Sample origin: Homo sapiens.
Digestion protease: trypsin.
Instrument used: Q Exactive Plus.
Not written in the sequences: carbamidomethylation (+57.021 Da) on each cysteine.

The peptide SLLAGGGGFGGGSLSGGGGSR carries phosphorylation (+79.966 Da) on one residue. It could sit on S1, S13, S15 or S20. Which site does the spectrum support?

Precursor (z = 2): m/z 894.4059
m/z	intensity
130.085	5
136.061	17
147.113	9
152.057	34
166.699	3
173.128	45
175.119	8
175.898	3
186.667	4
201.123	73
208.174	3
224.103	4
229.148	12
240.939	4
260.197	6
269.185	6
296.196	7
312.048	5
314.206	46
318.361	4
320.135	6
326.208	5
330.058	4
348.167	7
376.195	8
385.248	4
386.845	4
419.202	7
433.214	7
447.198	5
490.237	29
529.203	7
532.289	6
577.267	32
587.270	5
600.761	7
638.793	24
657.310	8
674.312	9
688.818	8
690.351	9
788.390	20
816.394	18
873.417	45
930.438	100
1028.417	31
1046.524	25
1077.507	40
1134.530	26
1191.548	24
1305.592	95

S13 bears the modification, and the peptide is SLLAGGGGFGGGS(+79.97)LSGGGGSR. The observation of y(7)+ at 577.267 and y(8)+ at 690.351 is consistent with S13 and inconsistent with S15. y(6)+ at 490.237, y(7)+ at 577.267 and y(8)+ at 690.351 can be explained by S13 but not by S20. A fit to b(2)+ at 201.123, b(3)+ at 314.206 and y(12)+ at 1028.417 is obtained with S13 and not with S1.

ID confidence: 99%
Ions assigned: 175.119 = y(1)+, 376.195 = y(4)+, 433.214 = y(5)+, 490.237 = y(6)+, 577.267 = y(7)+, 690.351 = y(8)+, 1028.417 = y(12)+, 201.123 = b(2)+, 314.206 = b(3)+, 385.248 = b(4)+, 816.394 = y(10)-H3PO4+, 873.417 = y(11)-H3PO4+, 930.438 = y(12)-H3PO4+, 1077.507 = y(13)-H3PO4+, 1134.530 = y(14)-H3PO4+, 1191.548 = y(15)-H3PO4+, 1305.592 = y(17)-H3PO4+, 688.818 = y(18)-H3PO4++, 296.196 = b(3)-H2O+, 173.128 = a(2)+